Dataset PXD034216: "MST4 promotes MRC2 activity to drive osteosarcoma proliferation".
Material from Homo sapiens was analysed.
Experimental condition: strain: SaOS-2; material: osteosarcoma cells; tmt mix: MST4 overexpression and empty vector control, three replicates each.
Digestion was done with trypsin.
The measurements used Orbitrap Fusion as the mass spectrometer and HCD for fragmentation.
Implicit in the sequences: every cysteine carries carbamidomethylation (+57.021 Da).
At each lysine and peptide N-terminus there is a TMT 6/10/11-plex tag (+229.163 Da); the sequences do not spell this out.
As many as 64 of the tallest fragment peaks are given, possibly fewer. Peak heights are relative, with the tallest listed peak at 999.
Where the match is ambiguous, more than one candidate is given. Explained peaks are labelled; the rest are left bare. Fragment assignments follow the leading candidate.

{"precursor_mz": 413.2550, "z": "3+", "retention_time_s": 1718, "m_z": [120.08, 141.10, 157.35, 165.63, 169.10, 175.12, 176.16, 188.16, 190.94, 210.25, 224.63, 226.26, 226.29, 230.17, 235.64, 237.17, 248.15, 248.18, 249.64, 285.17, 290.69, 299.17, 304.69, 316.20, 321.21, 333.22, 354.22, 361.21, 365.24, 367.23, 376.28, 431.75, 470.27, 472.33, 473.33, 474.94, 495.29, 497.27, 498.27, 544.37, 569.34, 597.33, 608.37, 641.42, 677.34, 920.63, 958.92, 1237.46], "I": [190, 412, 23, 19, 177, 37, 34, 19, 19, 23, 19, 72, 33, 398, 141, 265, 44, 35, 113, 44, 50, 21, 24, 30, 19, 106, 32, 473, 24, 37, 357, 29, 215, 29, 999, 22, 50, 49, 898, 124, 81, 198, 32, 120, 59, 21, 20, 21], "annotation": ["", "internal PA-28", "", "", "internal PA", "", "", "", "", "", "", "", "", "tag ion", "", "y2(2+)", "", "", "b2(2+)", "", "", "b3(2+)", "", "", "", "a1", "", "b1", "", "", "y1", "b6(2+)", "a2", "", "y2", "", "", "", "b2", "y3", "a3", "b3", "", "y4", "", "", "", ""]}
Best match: MHVPAPK [confident, 99%]
Elemental formula: C51[13C]8H98N12[15N]2O12S; Error: +1.1 ppm; Cleavages seen: 6 of 6; Protein match: Ribosome biogenesis protein BOP1 (BOP1, Q14137); Species: Homo sapiens; Neutral mass: 1236.743 Da; Order not fixed by the main ion series: none